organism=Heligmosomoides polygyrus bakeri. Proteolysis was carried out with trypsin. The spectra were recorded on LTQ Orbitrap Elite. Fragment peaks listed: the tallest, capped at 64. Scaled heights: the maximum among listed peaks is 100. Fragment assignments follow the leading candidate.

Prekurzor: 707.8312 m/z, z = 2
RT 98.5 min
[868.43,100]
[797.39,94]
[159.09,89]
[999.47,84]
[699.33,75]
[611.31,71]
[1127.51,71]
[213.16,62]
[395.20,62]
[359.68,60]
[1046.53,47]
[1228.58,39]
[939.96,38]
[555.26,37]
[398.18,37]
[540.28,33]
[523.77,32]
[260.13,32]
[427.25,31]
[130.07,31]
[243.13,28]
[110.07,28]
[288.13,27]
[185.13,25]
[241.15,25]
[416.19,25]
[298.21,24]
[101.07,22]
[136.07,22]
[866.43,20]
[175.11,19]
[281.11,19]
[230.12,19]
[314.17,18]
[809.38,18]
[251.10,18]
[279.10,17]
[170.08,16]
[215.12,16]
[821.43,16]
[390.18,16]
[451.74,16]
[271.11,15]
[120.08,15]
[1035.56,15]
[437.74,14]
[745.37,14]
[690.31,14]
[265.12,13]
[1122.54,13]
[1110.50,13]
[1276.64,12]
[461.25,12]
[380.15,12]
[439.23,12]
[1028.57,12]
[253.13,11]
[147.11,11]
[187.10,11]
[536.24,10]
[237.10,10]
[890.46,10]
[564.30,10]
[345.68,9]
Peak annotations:
- 868.43: y(7)
- 797.39: y(6)
- 159.09: Imm-W
- 999.47: y(8)
- 699.33: precursor-NH3²⁺
- 611.31: y(5)
- 1228.58: y(10)
- 555.26: y(9)-H2O²⁺
- 398.18: b(3)-H2O
- 540.28: y(4)
- 288.13: b(2)
- 416.19: b(3)
- 101.07: Imm-Q
- 136.07: Imm-Y
- 265.12: TY internal
- 1110.50: y(9)-NH3
- 439.23: y(3)
Best match: WTQMAWATTYR, probability 99%
Precursor mass error: -1.5 ppm; Intensity explained: 43%; Precursor neutral mass: 1413.648 Da; Order taken from the database: T9-R11